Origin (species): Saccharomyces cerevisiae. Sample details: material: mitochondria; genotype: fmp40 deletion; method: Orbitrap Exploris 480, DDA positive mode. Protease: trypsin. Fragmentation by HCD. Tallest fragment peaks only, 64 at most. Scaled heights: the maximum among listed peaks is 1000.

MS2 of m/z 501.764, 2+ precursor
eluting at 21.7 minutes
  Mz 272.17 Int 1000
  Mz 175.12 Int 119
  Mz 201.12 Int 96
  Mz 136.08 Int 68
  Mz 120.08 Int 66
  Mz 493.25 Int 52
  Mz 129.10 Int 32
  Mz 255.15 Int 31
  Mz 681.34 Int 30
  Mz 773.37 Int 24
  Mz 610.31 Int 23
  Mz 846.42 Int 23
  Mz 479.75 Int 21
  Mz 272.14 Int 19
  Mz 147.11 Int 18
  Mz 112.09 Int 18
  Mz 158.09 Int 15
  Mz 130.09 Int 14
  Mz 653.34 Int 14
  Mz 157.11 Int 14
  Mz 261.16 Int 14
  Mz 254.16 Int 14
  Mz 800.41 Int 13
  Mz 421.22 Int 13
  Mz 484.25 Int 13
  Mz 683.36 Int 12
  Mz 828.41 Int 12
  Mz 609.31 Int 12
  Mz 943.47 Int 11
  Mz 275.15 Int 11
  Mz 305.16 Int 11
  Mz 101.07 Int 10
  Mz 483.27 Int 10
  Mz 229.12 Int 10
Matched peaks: y1 = 175.12, y5 = 683.36, y6 = 846.42, b3 = 421.22, b5 = 681.34, b6 = 828.41, y1-H2O = 157.11, y1-NH3 = 158.09, y2-NH3 = 305.16, a6 = 800.41, precursor-NH3(2+) = 493.25, imm R-NH3 = 112.09, imm F = 120.08, imm Y = 136.08
Proposed sequence: RYTPYFR
How sure: confident
Other candidates: none
Formula: C48H67N13O11; Share of listed intensity explained: 25%; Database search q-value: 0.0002; Protein match: RNA-binding protein RMD9, mitochondrial (RMD9, P53140); Location: 593-599; Organism: Saccharomyces cerevisiae; Measured neutral mass: 1001.513 Da; Residues the ladder does not order: P4-Y5